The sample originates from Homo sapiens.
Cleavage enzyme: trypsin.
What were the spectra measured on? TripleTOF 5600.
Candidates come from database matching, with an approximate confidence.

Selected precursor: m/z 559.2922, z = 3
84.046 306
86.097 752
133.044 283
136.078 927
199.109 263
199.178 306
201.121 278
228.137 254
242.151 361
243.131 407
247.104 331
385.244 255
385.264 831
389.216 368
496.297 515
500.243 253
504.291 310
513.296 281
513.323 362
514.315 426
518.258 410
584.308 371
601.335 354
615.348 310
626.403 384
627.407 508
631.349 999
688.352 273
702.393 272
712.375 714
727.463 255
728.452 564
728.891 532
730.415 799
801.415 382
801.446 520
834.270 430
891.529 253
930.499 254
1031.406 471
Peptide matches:
#1 LQLDNQYAVLENQK	0.99
PTMs: none | Elemental formula: C73H118N20O25 | Calculated monoisotopic mass: 1674.8577 Da | Intensity explained: 40% | Bonds covered: 8 of 13 | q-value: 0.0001 | From protein: Protein CDV3 homolog (CDV3, Q9UKY7) | Taxon: Homo sapiens
Assignments: imm. E-H2O (84.046); imm. L/I (86.097); imm. Y (136.078); b_2 (242.151); y_3 (389.216); y_4-H2O (500.243); y_4 (518.258); b_5 (584.308); y_5 (631.349); b_6 (712.375); y_6 (730.415); y_7 (801.446)